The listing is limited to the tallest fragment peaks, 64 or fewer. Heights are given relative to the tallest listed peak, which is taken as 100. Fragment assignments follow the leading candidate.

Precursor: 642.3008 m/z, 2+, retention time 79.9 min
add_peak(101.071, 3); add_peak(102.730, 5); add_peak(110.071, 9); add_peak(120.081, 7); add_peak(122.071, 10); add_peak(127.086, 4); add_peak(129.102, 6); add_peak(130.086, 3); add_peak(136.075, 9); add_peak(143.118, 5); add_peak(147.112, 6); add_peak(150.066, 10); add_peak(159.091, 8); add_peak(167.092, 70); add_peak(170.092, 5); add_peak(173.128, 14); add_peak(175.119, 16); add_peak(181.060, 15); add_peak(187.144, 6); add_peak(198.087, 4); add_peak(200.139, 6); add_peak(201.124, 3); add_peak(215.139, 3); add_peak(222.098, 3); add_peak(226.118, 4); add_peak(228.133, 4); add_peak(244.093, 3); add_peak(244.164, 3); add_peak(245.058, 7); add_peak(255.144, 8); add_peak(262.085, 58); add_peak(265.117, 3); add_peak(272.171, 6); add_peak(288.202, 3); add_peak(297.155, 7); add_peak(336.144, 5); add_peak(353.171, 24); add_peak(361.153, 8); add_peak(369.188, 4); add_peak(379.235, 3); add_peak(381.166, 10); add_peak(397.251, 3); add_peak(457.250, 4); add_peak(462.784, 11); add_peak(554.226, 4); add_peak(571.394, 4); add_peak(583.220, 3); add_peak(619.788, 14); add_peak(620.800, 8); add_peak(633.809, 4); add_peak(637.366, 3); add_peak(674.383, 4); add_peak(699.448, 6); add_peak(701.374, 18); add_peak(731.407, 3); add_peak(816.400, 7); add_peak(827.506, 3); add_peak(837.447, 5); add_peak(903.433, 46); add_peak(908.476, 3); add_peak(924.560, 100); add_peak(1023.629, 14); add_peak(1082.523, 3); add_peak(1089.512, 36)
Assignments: y(1) +R 175.119, y(2) +P 272.171, y(4) +AN 457.250, y(6) +ML 701.374, y(7) +D 816.400, y(8) +S 903.433, y(9) +W 1089.512, b(2) +H(cam)W 381.166, b(4) +SD 583.220, y(2)-NH3 255.144, y(3)-NH3 369.188, a(1) 167.092, a(2) 353.171, immonium H 110.071, immonium W 159.091
Suggested sequence: H(cam)WSDMLANPR [low]; else (cam)-HWSDMLANPR [very low]
The peaks do not settle the modification site.
Neutral mass: 1282.587 Da

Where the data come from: organism=Mus musculus. The sample: genotype: wild type. The sample was digested using trypsin. Note that the data were acquired on Q Exactive Plus with HCD fragmentation.